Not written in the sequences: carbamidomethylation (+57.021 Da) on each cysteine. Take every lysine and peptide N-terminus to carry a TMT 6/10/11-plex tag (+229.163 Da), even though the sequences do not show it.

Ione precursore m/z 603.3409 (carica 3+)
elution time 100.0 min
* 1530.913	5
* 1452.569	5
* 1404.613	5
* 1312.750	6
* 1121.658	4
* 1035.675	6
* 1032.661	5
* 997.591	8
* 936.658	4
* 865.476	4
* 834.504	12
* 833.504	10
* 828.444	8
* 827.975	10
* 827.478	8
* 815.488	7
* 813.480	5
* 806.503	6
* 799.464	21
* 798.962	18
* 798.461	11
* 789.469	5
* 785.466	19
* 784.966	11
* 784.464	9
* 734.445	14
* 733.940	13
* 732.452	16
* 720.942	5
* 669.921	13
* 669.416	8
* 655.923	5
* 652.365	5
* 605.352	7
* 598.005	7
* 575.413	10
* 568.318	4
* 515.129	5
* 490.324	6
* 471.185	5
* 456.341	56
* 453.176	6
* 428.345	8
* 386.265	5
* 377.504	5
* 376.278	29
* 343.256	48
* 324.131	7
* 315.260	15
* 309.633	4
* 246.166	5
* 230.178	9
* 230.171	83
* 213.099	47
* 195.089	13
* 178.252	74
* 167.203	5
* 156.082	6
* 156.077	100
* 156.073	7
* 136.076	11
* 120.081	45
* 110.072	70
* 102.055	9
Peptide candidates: {"LLFETFKEEGH": 0.99}
Modifications: only the fixed ones; Calculated monoisotopic mass: 1806.9922 Da; Share of listed intensity explained: 66%; From protein: Stage 0 sporulation protein A homolog (Dhaf_4841, B8FZ84); Position in protein: 16-26; Order not fixed by the main ion series: F3-E4
Ion assignments: Imm-E at 102.055, Imm-H at 110.072, Imm-F at 120.081, y1 at 156.077, y2-H2O at 195.089, y2 at 213.099, intact tag at 230.171, a1 at 315.260, y3-H2O at 324.131, b1 at 343.256, a2 at 428.345, y4-H2O at 453.176, b2 at 456.341, y4 at 471.185, a3 at 575.413, b7++ at 669.416, b7++ 13C at 669.921, b4 at 732.452, b8++ at 733.940, b8++ 13C at 734.445, b9++ at 798.461, b9++ 13C at 798.962, b9++ 13C2 at 799.464, b5-H2O at 815.488, y5 at 828.444, b5 at 833.504

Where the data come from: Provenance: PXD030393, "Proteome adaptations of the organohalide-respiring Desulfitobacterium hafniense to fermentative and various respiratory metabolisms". This sample is of Desulfitobacterium hafniense DCB-2 origin. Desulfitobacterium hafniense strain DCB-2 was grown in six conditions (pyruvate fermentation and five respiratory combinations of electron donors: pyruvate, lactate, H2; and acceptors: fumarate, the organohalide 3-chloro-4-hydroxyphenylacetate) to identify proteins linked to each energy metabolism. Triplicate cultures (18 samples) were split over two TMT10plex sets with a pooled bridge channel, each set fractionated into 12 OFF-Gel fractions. Peptides were generated by digestion with trypsin. Run on Orbitrap Fusion Lumos, fragmented with HCD.